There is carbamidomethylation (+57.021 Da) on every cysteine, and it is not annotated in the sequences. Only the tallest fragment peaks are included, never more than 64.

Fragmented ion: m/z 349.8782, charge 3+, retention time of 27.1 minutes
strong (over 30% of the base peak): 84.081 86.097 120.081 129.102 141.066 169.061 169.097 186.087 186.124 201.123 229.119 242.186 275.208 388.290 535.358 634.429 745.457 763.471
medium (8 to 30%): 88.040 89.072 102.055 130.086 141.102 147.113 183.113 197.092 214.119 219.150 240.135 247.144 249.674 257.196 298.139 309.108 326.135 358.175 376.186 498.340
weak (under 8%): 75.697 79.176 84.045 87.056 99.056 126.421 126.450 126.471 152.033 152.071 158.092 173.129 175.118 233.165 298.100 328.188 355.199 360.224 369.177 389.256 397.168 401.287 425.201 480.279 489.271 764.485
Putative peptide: ANVEVFLKK (near certain)
Formula: C49H82N12O13
Theoretical neutral mass: 1046.6124 Da
Precursor error: +0.3 ppm
Intensity explained: 75%
Measured neutral mass: 1046.613 Da
Fragment assignments: y1 = 147.113 | y2 = 275.208 | y3 = 388.290 | y4 = 535.358 | y5 = 634.429 | y6 = 763.471 | b2 = 186.087 | y1-H2O = 129.102 | y1-NH3 = 130.086 | y2-H2O = 257.196 | y6-H2O = 745.457 | y8-NH3^2 = 480.279 | b2-NH3 = 169.061 | b4-NH3 = 397.168 | a2 = 158.092 | int NV-CO = 186.124 | int VE-CO = 201.123 | int NV = 214.119 | int VF-CO = 219.150 | int VE = 229.119 | int LK = 242.186 | int VF = 247.144 | int VEV = 328.188 | int EVF-H2O = 358.175 | int EVF = 376.186 | int FLK = 389.256 | int EVFL = 489.271 | imm(E-H2O) = 84.045 | imm(K-NH3) = 84.081 | imm(L/I) = 86.097 | imm(N) = 87.056 | imm(E) = 102.055 | imm(F) = 120.081

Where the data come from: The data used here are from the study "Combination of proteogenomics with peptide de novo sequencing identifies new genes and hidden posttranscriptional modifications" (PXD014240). The biological material was derived from Sordaria macrospora. Experimental condition: strain: R19027 (wild type); genotype: wild type; genome: PRJNA391581; material: mycelium; time: 7 days; medium: BMM liquid medium; method: trypsin digestion, pH 8. The protease here was trypsin.